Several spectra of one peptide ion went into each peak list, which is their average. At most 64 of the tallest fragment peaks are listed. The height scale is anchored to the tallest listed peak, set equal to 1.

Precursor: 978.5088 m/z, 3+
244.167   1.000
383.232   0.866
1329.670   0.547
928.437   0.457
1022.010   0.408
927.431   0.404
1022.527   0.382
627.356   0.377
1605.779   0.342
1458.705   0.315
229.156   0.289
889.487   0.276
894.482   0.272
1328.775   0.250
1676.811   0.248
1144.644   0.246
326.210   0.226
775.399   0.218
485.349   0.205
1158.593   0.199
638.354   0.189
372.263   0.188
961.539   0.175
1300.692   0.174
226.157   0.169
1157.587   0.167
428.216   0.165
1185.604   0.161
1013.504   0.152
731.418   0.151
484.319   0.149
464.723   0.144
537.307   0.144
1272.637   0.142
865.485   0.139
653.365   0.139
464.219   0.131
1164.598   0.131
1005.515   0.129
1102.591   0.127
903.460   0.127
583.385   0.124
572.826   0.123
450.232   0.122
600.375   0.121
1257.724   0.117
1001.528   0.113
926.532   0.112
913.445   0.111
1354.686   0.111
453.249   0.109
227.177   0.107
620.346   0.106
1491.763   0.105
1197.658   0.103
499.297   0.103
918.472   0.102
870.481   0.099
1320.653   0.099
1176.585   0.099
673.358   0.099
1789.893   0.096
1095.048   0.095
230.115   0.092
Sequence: LIKEVTQNFALAFEGSYQYMDLKPK
Confidence: firm
Alternative assignments: -
Modified residues: none
Formula: C136H209N31O39S
Theoretical neutral mass: 2932.5045 Da
Order not shown by the fragments: K3-E4, T6-N8, Y17-Q18, P24-K25
Peak assignments: 226.157: y2-H2O, 227.177: b2, 230.115: int. TQ, 244.167: y2, 372.263: y3, 484.319: b4, 485.349: y4, 537.307: b9^2, 572.826: b10^2, 583.385: b5, 600.375: y5, 731.418: y6, 894.482: y7, 926.532: b8, 1005.515: y8-NH3, 1144.644: b10, 1185.604: y9, 1257.724: b11, 1272.637: y10, 1328.775: b12, 1329.670: y11, 1458.705: y12, 1605.779: y13, 1676.811: y14, 1789.893: y15

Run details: Source species: Escherichia coli. Frag. method: HCD.